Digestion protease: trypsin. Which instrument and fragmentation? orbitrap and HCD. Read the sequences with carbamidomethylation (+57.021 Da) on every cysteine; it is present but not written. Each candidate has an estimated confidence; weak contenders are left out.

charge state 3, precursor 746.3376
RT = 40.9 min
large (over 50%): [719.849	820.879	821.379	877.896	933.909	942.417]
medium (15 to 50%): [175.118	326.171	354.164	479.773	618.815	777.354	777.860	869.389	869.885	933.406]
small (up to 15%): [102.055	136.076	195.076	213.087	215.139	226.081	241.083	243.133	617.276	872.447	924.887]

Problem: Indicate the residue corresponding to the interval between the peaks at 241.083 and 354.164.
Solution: The interval measures 113.081 and matches leucine or isoleucine (L/I), residue mass 113.084.

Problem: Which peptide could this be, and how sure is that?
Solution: [Gln->pyro-Glu]-QEIENSDSDYDREKLQER [confident]

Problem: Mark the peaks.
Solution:
877.896: y14^2+
933.909: y15-NH3^2+
719.849: y11^2+
821.379: y13^2+ M+1
942.417: y15^2+
820.879: y13^2+
354.164: b3
618.815: y9^2+
869.885: y14-NH3^2+ M+1
777.860: y12^2+ M+1
326.171: a3
777.354: y12^2+
869.389: y14-NH3^2+
175.118: y1
479.773: y7^2+
933.406: y15-H2O^2+
102.055: E immonium
241.083: b2
215.139: EI-CO internal
243.133: EI internal
136.076: Y immonium
213.087: a2

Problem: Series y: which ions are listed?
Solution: y1, y7, y9, y11, y12, y13, y14 and y15.

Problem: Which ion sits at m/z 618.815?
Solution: That's y9^2+ at m/z 618.815, in other words the last 9 residues (YDREKLQER), charge 2+.